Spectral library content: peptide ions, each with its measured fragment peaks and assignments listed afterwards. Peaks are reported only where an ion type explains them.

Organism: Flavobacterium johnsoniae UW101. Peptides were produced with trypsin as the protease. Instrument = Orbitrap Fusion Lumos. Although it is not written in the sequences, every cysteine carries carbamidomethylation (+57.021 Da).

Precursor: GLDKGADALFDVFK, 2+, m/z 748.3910
129.102 100 y1-18
130.086 14 y1-17
143.117 42 a2
147.112 40 y1
171.112 13 b2
244.129 38 internal-DK
276.171 8 y2-18
286.139 9 b3
294.181 66 y2
300.155 8 internal-DAL
315.128 7 internal-GADA
376.185 11 internal-LFD
393.250 27 y3
471.254 12 b5
508.276 20 y4
542.296 10 b6
605.828 21 y11(2+)
655.343 16 y5
657.320 12 b7
728.357 19 b8
768.429 12 y6
839.467 21 y7
841.440 16 b9
954.490 28 y8
1025.525 15 y9
1082.550 92 y10
1103.535 38 b11
1202.606 12 b12
Match confidence: firm

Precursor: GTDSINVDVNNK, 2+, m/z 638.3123
129.102 39 y1-18
130.086 10 y1-17
131.081 15 a2
141.066 15 b2-18
147.113 19 y1
159.076 25 b2
173.128 15 internal-SI-28
187.108 10 internal-VD-28
201.123 38 internal-SI
203.067 12 internal-DS
214.119 8 internal-NV
215.103 7 internal-VD
244.128 10 y2-17
256.093 16 b3-18
261.155 17 y2
304.115 8 internal-TDS
329.146 15 internal-NVD
343.125 29 b4-18
358.173 10 y3-17
361.135 23 b4
375.198 48 y3
428.214 17 internal-NVDV
456.211 11 b5-18
474.268 22 y4
572.265 10 y5-17
589.294 62 y5
688.363 45 y6
785.381 13 y7-17
802.405 100 y7
915.487 18 y8
1002.520 30 y9
1117.545 14 y10
Match confidence: firm